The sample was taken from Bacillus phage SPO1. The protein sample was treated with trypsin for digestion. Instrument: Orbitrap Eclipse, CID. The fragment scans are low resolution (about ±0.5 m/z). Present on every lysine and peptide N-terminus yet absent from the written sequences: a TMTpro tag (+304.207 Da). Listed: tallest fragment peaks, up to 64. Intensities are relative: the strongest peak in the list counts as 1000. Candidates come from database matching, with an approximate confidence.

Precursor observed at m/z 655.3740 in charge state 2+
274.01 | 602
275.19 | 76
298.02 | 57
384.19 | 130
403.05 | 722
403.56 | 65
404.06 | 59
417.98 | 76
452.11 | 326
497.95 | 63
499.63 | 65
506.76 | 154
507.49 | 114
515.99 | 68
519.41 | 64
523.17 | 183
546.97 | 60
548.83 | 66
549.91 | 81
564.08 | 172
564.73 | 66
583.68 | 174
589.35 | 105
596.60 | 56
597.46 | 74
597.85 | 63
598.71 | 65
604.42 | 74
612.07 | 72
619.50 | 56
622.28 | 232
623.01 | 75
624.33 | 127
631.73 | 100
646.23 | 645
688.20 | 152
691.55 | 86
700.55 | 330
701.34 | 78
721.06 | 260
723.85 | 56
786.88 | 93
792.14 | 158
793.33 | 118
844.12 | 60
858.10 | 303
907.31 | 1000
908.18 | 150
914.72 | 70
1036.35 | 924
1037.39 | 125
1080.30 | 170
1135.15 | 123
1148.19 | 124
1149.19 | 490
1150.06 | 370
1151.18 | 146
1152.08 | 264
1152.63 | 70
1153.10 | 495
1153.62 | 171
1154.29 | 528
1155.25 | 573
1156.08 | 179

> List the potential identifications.
FAVVADEVR
Match confidence: 0.99

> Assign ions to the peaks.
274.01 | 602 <y2>
275.19 | 76 <none>
298.02 | 57 <none>
384.19 | 130 <none>
403.05 | 722 <y3>
403.56 | 65 <none>
404.06 | 59 <none>
417.98 | 76 <none>
452.11 | 326 <b1>
497.95 | 63 <none>
499.63 | 65 <none>
506.76 | 154 <none>
507.49 | 114 <none>
515.99 | 68 <none>
519.41 | 64 <none>
523.17 | 183 <b2>
546.97 | 60 <none>
548.83 | 66 <none>
549.91 | 81 <none>
564.08 | 172 <none>
564.73 | 66 <none>
583.68 | 174 <none>
589.35 | 105 <none>
596.60 | 56 <none>
597.46 | 74 <none>
597.85 | 63 <none>
598.71 | 65 <none>
604.42 | 74 <none>
612.07 | 72 <none>
619.50 | 56 <none>
622.28 | 232 <b3>
623.01 | 75 <none>
624.33 | 127 <none>
631.73 | 100 <none>
646.23 | 645 <prec-H2O++>
688.20 | 152 <y6>
691.55 | 86 <none>
700.55 | 330 <none>
701.34 | 78 <none>
721.06 | 260 <none>
723.85 | 56 <none>
786.88 | 93 <none>
792.14 | 158 <none>
793.33 | 118 <none>
844.12 | 60 <none>
858.10 | 303 <none>
907.31 | 1000 <b6>
908.18 | 150 <b6 M+1>
914.72 | 70 <none>
1036.35 | 924 <b7>
1037.39 | 125 <b7 M+1>
1080.30 | 170 <none>
1135.15 | 123 <none>
1148.19 | 124 <none>
1149.19 | 490 <none>
1150.06 | 370 <none>
1151.18 | 146 <none>
1152.08 | 264 <none>
1152.63 | 70 <none>
1153.10 | 495 <none>
1153.62 | 171 <none>
1154.29 | 528 <none>
1155.25 | 573 <none>
1156.08 | 179 <none>

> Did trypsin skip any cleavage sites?
There are none.